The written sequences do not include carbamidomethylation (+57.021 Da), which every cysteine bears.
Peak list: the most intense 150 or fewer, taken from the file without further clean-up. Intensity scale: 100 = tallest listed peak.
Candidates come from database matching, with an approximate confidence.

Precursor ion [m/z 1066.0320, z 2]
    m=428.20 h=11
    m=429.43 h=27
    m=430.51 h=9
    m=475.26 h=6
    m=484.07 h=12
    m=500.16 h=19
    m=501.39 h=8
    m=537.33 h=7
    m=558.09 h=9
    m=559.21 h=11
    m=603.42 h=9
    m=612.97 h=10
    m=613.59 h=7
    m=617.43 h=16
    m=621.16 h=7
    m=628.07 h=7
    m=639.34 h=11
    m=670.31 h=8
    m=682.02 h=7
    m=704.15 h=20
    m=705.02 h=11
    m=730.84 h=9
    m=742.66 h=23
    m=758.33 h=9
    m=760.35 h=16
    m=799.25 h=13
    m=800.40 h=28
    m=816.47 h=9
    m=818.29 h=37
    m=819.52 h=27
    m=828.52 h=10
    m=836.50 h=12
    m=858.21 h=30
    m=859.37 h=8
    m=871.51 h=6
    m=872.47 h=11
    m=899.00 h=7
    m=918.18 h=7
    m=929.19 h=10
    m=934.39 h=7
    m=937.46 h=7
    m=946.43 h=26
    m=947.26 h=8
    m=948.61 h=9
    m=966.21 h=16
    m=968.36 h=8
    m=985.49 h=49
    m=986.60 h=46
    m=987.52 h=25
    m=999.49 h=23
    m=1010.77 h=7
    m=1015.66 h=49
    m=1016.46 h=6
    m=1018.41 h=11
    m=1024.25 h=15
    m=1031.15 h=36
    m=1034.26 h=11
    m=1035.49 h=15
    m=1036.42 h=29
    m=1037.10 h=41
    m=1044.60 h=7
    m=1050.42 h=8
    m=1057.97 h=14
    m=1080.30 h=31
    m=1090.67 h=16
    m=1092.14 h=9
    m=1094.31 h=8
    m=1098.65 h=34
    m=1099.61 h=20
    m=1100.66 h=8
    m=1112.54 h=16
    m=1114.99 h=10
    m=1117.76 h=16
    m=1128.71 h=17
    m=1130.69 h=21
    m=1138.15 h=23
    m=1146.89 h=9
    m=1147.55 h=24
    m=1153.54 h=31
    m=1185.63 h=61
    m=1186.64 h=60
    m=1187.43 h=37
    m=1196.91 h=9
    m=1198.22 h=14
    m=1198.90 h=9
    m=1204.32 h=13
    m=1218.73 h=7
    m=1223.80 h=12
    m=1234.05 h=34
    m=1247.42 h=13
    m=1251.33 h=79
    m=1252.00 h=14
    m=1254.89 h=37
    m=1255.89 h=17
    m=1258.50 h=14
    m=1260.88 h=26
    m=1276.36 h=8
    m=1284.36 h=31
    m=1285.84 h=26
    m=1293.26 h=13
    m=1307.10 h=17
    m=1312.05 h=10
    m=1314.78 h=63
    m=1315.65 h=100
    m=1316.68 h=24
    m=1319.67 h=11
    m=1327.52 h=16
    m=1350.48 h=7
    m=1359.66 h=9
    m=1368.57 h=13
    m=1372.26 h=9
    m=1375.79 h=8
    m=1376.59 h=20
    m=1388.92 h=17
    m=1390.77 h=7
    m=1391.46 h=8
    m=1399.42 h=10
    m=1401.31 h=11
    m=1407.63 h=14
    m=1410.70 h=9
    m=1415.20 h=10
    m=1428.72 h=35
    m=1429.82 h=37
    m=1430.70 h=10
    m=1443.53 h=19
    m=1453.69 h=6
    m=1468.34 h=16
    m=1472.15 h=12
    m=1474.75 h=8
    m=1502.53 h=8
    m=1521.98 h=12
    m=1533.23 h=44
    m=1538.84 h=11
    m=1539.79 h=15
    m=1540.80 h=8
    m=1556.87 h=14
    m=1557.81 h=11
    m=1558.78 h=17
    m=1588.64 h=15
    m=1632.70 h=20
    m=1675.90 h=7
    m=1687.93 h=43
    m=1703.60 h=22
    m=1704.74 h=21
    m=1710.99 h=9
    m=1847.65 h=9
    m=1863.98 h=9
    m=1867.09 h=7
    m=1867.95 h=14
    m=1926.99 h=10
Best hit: SDLEMQIESLNEELAYLK[Label:13C(6)]
Posterior probability: 0.99
Also possible: n/a
Modified residues: a heavy SILAC label on K18
Elemental formula: C86[13C]6H149N21O34S
Calculated mass: 2130.0498 Da
Intensity explained: 16%
Backbone bonds with an ion: 9 of 17
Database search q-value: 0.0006
Organism: Mus musculus
Neutral mass: 2130.049 Da
Peak identities:
- 429.43: y3
- 430.51: y3 13C
- 500.16: y4
- 558.09: b5-H2O
- 613.59: y5
- 704.15: b6
- 705.02: b6 13C
- 799.25: b7-H2O
- 800.40: b7-NH3
- 871.51: y7
- 946.43: b8
- 947.26: b8 13C
- 985.49: y8
- 1098.65: y9
- 1099.61: y9 13C
- 1185.63: y10
- 1314.78: y11
- 1538.84: y13-NH3

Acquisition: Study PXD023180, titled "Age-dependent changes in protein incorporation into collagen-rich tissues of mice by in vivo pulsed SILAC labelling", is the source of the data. organism=Mus musculus. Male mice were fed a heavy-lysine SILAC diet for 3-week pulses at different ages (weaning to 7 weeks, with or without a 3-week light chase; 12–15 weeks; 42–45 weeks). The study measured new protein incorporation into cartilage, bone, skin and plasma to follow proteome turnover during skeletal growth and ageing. Sample details: treatment: pulsed SILAC heavy lysine diet. Digestion of the proteins employed trypsin. Fragment ions were generated by CID. MS2 resolution: low (0.5 m/z tolerance).